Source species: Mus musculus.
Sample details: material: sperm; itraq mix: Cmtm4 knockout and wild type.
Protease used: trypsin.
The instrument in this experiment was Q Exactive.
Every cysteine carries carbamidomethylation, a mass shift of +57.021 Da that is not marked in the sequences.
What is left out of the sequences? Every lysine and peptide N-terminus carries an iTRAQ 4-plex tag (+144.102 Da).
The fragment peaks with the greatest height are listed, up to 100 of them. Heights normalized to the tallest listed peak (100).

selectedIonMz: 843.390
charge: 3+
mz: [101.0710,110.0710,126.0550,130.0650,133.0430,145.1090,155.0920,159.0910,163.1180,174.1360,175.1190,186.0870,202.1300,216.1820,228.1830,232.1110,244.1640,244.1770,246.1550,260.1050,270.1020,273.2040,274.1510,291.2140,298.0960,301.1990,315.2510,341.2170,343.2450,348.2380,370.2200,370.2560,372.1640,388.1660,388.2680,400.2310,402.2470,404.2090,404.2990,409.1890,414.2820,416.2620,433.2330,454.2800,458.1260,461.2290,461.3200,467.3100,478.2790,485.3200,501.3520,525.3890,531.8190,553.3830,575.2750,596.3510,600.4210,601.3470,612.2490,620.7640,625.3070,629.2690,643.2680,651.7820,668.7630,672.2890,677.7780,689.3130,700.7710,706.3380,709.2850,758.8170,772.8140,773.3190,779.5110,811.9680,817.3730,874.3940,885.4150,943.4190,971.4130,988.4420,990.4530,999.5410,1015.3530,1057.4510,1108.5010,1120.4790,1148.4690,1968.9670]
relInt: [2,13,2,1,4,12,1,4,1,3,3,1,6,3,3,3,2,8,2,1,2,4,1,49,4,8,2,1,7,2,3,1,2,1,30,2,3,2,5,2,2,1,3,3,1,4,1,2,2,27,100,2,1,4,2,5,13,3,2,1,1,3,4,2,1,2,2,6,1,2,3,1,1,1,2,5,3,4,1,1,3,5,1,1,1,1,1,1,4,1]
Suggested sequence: GVCNNQGNCHCVQGWQPPK (confidence 99%)
Modifications: only the fixed ones; Molecular formula: C99[13C]6H162N34[15N]2O31S3; Calculated mass: 2527.1511 Da; Matched intensity: 51%; Bond coverage: 15 of 18; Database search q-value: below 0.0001; Order taken from the database: C11-V12, Q13-G14, W15-Q16
Assignments:
291.2140,y1
388.2680,y2
485.3200,y3
400.2310,y5^2+
202.1300,b1
301.1990,b2
461.2290,b3
575.2750,b4
689.3130,b5
817.3730,b6
874.3940,b7
988.4420,b8
1148.4690,b9
643.2680,b10^2+
772.8140,b12^2+
370.2560,y2-H2O
467.3100,y3-H2O
596.3510,y4-NH3
672.2890,b5-NH3
971.4130,b8-NH3
174.1360,a1
273.2040,a2
433.2330,a3
1120.4790,a9
186.0870,internal QG
232.1110,internal VC-CO
260.1050,internal VC
270.1020,internal CH-CO
298.0960,internal CH
372.1640,internal QGW
388.1660,internal CVQ
458.1260,internal CHC
101.0710,Imm-Q
110.0710,Imm-H
133.0430,Imm-C(cam)
159.0910,Imm-W
145.1090,tag ion
773.3190,b12^2+ 13C